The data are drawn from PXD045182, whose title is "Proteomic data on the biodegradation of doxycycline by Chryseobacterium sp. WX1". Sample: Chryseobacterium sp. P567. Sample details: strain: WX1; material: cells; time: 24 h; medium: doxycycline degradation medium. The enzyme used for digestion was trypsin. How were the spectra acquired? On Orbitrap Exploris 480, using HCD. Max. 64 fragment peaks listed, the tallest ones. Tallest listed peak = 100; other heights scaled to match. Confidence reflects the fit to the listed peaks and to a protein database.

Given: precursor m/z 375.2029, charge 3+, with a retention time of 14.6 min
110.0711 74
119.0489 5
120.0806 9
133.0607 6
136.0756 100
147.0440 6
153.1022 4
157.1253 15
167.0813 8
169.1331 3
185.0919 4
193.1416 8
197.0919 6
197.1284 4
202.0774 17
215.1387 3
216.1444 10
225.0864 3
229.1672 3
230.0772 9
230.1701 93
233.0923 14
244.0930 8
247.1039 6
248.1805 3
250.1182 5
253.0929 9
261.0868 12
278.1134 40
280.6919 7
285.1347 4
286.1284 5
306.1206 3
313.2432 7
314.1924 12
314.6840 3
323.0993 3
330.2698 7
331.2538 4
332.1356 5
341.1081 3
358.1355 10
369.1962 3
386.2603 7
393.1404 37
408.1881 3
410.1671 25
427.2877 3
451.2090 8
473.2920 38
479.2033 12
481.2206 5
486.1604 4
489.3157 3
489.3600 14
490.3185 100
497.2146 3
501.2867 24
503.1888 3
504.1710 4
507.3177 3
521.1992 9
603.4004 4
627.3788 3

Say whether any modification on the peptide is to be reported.
Yes, it is modified: a TMT 6/10/11-plex tag on K7.

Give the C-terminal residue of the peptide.
K, that is, lysine.

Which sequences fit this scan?
YNDQLNK(tmt) 85%; else none of these 15%

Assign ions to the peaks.
- 136.0756: imm(Y)
- 490.3185: y2
- 230.1701: cleaved tag
- 278.1134: b2
- 473.2920: y2-NH3
- 393.1404: b3
- 261.0868: b2-NH3
- 358.1355: int(NDQ)
- 230.0772: int(ND)
- 521.1992: b4
- 244.0930: int(DQ)
- 250.1182: a2
- 504.1710: b4-NH3
- 603.4004: y3
- 369.1962: parent-H2O^3
- 503.1888: b4-H2O

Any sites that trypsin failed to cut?
The peptide contains none.

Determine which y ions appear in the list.
y2 and y3.

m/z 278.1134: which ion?
mz=278.1134; ion=b2; description=the first 2 residues (YN), charge 1+

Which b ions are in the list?
b2, b3 and b4.